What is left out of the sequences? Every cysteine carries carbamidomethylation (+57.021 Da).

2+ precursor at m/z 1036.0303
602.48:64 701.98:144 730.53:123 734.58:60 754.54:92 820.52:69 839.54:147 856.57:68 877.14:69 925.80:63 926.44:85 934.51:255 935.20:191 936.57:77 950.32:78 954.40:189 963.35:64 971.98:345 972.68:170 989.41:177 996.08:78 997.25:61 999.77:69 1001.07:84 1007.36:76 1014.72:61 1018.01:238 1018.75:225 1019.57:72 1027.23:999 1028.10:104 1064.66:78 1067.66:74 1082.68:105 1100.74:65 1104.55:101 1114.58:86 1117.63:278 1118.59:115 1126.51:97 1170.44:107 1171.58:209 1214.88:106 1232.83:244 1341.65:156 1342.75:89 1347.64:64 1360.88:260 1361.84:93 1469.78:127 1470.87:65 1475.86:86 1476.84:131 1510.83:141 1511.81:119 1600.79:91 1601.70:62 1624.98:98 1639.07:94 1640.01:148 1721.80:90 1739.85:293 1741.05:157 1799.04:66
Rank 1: ATLFYDKDCNLGLLDGKK (99%)
Mods: only the fixed ones | Formula: C92H147N23O29S | Calculated mass: 2070.0456 Da | Bond coverage: 10 of 17 | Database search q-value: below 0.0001 | Taxon: Eubacterium limosum
Ion assignments: 730.53 is y7, 839.54 is b7, 926.44 is a8, 936.57 is b8-H2O, 950.32 is y16 2+, 954.40 is b8, 1027.23 is prec-H2O 2+, 1100.74 is y10-NH3, 1114.58 is b9, 1117.63 is y10, 1118.59 is y10 isotope, 1232.83 is y11, 1341.65 is b11, 1342.75 is b11 isotope, 1360.88 is y12, 1361.84 is y12 isotope, 1475.86 is y13, 1624.98 is b14, 1639.07 is y14, 1721.80 is b15-H2O, 1739.85 is b15

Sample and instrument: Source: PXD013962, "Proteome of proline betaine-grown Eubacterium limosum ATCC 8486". Species: Eubacterium limosum. The sample: strain: ATCC 8486; material: cells; medium: defined medium with 50 mM proline betaine; treatment: growth substrate proline betaine. The proteins underwent trypsin digestion. Mass spectrometer: Orbitrap Fusion. MS2 resolution: low (0.5 m/z tolerance).